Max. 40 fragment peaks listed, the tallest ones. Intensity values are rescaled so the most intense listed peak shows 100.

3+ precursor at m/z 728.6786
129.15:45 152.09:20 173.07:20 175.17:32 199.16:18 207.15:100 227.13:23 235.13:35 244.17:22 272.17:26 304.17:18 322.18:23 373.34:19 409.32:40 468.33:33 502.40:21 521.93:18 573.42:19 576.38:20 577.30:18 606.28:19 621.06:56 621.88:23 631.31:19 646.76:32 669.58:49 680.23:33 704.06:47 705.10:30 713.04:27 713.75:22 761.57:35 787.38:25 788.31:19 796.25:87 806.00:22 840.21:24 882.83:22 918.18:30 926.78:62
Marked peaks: 175.17 -> y1 | 207.15 -> a2 | 235.13 -> b2 | 304.17 -> b3-H2O | 322.18 -> b3 | 409.32 -> b4 | 468.33 -> y4 | 621.06 -> y11²⁺ | 713.04 -> y13²⁺ | 761.57 -> y6 | 787.38 -> y14-H2O²⁺ | 796.25 -> y14²⁺ or y15-H3PO4²⁺ | 926.78 -> y18-H3PO4²⁺
ID: SFSSSPS(+79.97)PSPTPSPHRPPVR [50%]; else SFSSSPSPS(+79.97)PTPSPHRPPVR [35%]; else SFSSS(+79.97)PSPSPTPSPHRPPVR [10%]
Species: Mus musculus; Precursor neutral mass: 2183.014 Da

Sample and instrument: Organism: Mus musculus. The peptides were measured on Orbitrap Fusion Lumos. Fragment masses are of low resolution, good to about 0.5 m/z.